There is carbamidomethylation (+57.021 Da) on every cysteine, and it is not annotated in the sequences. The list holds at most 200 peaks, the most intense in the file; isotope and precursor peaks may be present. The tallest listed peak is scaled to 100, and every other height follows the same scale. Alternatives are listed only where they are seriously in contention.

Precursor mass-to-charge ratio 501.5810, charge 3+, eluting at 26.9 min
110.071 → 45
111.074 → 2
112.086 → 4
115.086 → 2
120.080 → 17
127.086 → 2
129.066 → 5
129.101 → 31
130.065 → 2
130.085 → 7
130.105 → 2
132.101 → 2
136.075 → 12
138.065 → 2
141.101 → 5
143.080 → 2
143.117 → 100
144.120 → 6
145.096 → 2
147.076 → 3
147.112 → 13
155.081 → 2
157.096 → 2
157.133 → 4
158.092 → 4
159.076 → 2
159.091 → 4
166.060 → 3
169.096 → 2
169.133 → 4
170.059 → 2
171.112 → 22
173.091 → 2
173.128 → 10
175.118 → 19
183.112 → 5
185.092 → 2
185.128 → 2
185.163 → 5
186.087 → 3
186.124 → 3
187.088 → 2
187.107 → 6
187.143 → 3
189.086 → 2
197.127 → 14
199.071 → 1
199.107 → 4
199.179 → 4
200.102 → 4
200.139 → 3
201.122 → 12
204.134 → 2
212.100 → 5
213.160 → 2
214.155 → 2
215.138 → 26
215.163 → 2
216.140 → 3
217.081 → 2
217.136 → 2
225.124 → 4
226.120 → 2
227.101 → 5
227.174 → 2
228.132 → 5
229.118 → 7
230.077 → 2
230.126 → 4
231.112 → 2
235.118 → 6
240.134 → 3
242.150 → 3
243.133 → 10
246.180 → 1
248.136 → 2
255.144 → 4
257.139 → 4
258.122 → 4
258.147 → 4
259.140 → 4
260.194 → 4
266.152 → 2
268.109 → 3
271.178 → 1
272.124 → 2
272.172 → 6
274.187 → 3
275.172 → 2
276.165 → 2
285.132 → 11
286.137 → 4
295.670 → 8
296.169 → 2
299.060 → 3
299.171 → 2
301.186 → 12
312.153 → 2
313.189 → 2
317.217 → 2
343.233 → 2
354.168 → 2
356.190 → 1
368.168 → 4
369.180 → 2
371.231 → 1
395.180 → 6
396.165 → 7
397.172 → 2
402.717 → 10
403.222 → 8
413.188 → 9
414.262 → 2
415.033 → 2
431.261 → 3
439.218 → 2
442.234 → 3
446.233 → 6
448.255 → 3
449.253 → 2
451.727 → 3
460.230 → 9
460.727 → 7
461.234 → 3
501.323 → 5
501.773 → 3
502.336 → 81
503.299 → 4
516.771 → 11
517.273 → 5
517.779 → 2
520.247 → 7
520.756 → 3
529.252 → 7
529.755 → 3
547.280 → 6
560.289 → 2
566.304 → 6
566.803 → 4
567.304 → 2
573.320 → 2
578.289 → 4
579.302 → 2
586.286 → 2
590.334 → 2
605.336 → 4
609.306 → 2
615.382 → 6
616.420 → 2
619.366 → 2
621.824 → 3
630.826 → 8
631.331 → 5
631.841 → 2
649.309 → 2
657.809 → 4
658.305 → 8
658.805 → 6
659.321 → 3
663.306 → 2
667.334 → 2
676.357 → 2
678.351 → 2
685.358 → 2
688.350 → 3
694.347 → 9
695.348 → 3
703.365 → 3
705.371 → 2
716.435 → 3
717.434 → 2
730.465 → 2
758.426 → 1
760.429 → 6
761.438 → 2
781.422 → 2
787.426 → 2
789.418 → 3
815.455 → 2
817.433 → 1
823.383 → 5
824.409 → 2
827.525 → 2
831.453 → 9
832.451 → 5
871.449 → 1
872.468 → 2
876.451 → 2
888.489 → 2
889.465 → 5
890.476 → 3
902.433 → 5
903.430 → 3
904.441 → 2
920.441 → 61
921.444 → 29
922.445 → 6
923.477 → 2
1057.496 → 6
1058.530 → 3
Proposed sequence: AVQFHPEFTSSPR
Estimated confidence: 0.99
Formula: C68H99N19O20; Theoretical neutral mass: 1501.7314 Da; Precursor error: -6.8 ppm; Intensity explained: 41%; Bonds covered: 10 of 12; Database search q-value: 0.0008; Observed mass: 1501.721 Da; Cleavage: one end was not made by the enzyme; Order taken from the database: A1-V2
Annotated peaks:
H immonium: 110.07
H immonium M+1: 111.07
R-NH3 immonium: 112.09
F immonium: 120.08
a2: 143.12
a2 M+1: 144.12
internal-SP-CO: 157.10
y1-NH3: 158.09
b2: 171.11
y1: 175.12
internal-SP: 185.09
internal-TS: 189.09
internal-PE-CO: 199.11
internal-VQ-CO: 200.14
internal-PE: 227.10
internal-VQ: 228.13
internal-HP: 235.12
y2-NH3: 255.14
internal-FH-CO: 257.14
a3: 271.18
internal-SSP: 272.12
y2: 272.17
internal-FH: 285.13
internal-FH M+1: 286.14
b3: 299.17
internal-QFH: 413.19
b4: 446.23
y8-H2O++: 451.73
b9-H2O++: 520.25
b9++: 529.25
b9++ M+1: 529.76
y5: 547.28
y11-H2O++: 657.81
y11-NH3++: 658.31
y11-NH3++ M+1: 658.81
y6: 694.35
y6 M+1: 695.35
y7: 823.38
y8-H2O: 902.43
y8-H2O M+1: 903.43
y8-H2O M+2: 904.44
y8: 920.44
y8 M+1: 921.44
y8 M+2: 922.45
b9: 1057.50

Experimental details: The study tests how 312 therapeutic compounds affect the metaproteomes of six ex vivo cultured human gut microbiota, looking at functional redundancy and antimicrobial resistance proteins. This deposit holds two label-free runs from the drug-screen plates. Sample details: organism: human gut metagenome; material: feces (ex vivo cultured gut microbiota). Digestion was done with trypsin. The spectra come from Orbitrap Exploris 480, and fragmentation was by HCD.